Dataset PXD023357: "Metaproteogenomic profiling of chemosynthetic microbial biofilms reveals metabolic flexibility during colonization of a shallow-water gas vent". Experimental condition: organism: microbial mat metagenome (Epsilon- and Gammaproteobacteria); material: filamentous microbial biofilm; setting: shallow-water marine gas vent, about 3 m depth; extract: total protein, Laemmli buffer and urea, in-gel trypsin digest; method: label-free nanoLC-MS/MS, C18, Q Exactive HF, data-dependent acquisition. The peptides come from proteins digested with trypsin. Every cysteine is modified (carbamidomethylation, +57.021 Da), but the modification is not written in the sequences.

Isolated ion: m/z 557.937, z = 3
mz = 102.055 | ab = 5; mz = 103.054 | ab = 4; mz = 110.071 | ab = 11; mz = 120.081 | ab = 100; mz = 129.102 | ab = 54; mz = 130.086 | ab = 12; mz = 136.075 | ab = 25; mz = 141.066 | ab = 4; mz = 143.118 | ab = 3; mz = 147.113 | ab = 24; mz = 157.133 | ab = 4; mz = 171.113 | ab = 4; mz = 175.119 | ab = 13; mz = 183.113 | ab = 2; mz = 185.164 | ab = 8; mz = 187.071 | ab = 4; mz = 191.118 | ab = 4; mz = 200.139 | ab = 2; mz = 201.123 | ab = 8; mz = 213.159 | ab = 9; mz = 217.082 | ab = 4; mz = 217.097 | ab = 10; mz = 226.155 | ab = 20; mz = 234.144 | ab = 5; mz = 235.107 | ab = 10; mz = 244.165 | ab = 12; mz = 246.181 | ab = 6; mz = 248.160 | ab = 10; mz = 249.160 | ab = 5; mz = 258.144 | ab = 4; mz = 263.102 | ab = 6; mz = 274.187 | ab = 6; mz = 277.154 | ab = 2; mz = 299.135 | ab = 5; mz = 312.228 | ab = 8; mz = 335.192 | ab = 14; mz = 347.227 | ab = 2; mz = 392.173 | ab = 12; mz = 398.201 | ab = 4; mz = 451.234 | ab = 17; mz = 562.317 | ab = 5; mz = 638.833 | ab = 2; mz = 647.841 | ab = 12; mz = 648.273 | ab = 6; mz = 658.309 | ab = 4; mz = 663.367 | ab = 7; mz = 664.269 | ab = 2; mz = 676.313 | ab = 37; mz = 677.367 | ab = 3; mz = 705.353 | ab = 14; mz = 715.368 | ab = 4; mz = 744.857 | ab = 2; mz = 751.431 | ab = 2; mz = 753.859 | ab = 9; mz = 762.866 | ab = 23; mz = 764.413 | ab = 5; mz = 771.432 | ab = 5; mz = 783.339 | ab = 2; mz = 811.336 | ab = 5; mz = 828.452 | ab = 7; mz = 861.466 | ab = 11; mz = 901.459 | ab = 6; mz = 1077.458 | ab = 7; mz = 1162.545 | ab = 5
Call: FDDNRYPTTNISTK (near certain)
Theoretical neutral mass: 1670.7900 Da
Observed mass: 1670.789 Da
Residues whose order the peaks leave open: N4-R5, N10-I11
Annotation:
  120.081 imm F
  129.102 y1-18
  130.086 y1-17
  136.075 imm Y
  147.113 y1
  183.113 internal IS-18
  201.123 internal IS
  235.107 a2
  248.160 y2
  263.102 b2
  335.192 y3
  562.317 y5
  638.833 y11-18^2
  647.841 y11^2
  648.273 b5
  663.367 y6
  705.353 y12^2
  753.859 y13-18^2
  762.866 y13^2
  764.413 y7
  783.339 a6
  811.336 b6
  861.466 y8